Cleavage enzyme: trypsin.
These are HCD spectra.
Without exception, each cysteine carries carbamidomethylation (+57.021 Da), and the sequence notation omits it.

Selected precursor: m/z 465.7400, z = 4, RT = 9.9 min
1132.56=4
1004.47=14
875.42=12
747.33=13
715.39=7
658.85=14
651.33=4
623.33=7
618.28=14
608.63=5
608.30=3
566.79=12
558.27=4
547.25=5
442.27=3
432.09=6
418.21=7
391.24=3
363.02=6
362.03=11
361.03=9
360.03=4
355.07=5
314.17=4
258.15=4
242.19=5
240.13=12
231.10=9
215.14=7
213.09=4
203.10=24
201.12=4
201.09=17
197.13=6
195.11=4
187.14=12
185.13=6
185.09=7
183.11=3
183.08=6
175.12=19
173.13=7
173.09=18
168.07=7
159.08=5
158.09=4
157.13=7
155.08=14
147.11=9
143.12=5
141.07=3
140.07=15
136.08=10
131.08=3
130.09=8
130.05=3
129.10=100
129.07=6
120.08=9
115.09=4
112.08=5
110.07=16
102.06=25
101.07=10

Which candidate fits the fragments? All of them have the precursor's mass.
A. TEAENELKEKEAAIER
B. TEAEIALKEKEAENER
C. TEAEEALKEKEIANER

Select B (TEAEIALKEKEAENER). Matches among the b and y ions: 3 for A, 13 for B and 4 for C.

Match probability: 99%
Interpreted peaks:
175.12  y1
418.21  y3
547.25  y4
618.28  y5
747.33  y6
875.42  y7
1004.47  y8
1132.56  y9
566.79  y9^2
623.33  y10^2
658.85  y11^2
715.39  y12^2
231.10  b2
158.09  y1-NH3
558.27  y9-NH3^2
213.09  b2-H2O
203.10  a2
314.17  AEI internal
102.06  immonium E